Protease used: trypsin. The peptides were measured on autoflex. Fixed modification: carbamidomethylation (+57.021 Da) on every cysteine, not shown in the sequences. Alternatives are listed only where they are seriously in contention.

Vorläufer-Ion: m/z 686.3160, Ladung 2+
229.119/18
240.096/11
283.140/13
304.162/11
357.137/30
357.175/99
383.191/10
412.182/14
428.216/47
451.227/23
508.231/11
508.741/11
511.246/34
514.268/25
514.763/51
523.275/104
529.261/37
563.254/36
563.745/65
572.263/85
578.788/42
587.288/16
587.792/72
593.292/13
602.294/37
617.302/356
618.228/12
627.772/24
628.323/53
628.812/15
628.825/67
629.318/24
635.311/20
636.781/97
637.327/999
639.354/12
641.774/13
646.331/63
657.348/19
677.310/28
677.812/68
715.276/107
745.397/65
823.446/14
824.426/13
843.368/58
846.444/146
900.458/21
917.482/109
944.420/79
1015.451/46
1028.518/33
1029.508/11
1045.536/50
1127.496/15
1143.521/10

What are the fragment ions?
b2 229.119, y2 304.162, b3 357.175, b4 428.216, y3 451.227, y8 2+ 508.231, b5-H2O 511.246, y9-H3PO4 2+ 523.275, b5 529.261, y9-H2O 2+ 563.254, y9-NH3 2+ 563.745, y9 2+ 572.263, y10-H3PO4 2+ 587.792, y5-H3PO4 617.302, y4 618.228, y10-H2O 2+ 627.772, y10 2+ 636.781, p-H3PO4 2+ 637.327, b6-H2O 639.354, b6 657.348, p-H2O 2+ 677.310, p-NH3 2+ 677.812, y5 715.276, y6-H3PO4 745.397, b8-H3PO4 823.446, y6 843.368, y7-H3PO4 846.444, y8-H3PO4 917.482, y7 944.420, y8 1015.451, y9-H3PO4 1045.536, y9 1143.521

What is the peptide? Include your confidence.
VEQATKPS[Phospho]FER
Confidence: very strong, 99%
Not ruled out: nothing close

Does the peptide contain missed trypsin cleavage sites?
The peptide contains none.